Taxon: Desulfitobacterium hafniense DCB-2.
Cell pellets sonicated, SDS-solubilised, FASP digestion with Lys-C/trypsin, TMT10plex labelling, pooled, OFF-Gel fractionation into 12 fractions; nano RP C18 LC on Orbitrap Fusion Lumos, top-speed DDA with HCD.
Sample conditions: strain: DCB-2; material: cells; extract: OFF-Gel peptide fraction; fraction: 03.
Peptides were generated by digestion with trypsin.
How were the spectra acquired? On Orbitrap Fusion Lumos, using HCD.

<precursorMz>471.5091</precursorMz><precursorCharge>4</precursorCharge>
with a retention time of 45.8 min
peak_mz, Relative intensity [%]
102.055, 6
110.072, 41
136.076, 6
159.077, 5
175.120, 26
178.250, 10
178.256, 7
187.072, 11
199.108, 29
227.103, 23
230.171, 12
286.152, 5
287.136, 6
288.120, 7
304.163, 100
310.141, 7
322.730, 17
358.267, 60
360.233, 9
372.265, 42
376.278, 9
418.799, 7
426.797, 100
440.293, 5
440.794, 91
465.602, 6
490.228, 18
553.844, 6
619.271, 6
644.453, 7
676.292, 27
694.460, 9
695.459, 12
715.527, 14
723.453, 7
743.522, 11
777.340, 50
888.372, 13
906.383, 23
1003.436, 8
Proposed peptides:
1. (+229.16)-K(+229.16)GVHPETGEADER, probability 99%
PTMs: a TMT 6/10/11-plex tag on the N-terminus and a TMT 6/10/11-plex tag on K1; Formula: C74[13C]8H133N21[15N]2O27; Matched intensity: 71%; Bond coverage: 10 of 12; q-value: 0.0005; Source protein: Elongation factor G (fusA, B8G1W3); Species: Desulfitobacterium hafniense; Precursor neutral mass: 1882.007 Da; Order not fixed by the main ion series: K1-G2, A10-D11
Identified fragments: 175.120 y1, 304.163 y2, 490.228 y4, 619.271 y5, 310.141 y5²⁺, 676.292 y6, 777.340 y7, 906.383 y8, 1003.436 y9, 644.453 b2, 322.730 b2²⁺, 743.522 b3, 372.265 b3²⁺, 440.794 b4²⁺, 553.844 b6²⁺, 286.152 y2-H2O, 287.136 y2-NH3, 888.372 y8-H2O, 715.527 a3, 159.077 int TG, 187.072 int GE, 199.108 int PE-CO, 227.103 int PE, 288.120 int ETG, 102.055 imm E, 110.072 imm H, 230.171 tag ion